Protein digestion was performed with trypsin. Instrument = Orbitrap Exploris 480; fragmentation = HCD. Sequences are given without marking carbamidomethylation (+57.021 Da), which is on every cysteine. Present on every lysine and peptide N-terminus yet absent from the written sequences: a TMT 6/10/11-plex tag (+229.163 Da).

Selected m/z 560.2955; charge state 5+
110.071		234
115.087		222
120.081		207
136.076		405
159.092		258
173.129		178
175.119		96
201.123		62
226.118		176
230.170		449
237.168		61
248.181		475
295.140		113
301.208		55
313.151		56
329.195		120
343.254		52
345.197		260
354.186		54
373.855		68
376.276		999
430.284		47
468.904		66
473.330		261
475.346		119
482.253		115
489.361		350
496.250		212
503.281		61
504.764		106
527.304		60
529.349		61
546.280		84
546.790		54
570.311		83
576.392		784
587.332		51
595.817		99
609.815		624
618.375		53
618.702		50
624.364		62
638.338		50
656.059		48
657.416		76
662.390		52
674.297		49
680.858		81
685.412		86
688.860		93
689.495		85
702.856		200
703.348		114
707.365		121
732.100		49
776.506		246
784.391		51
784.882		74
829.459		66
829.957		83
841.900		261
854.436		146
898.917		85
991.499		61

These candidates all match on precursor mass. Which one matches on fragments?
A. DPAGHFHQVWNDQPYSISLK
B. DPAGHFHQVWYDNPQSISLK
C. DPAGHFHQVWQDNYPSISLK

Option: B; peptide: DPAGHFHQVWYDNPQSISLK. Count the b and y ions that match: 15 for A, 18 for B and 15 for C.

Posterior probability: 99%
Marked peaks:
- 376.276: y1+
- 576.392: y3+
- 609.815: b9++
- 230.170: intact tag
- 136.076: imm Y
- 489.361: y2+
- 841.900: b12++
- 345.197: b1+
- 159.092: imm W
- 776.506: y5+
- 110.071: imm H
- 496.250: b7++
- 120.081: imm F
- 702.856: b10++
- 173.129: int. SI-CO
- 226.118: int. PQ
- 854.436: b6+
- 707.365: b5+
- 295.140: int. PQS-H2O
- 688.860: y10-NH3++
- 898.917: b13++
- 570.311: b4+
- 373.855: b8+++
- 468.904: b10+++
- 201.123: int. SI
- 991.499: b7+
- 313.151: int. PQS
- 354.186: b5++
- 784.391: b11++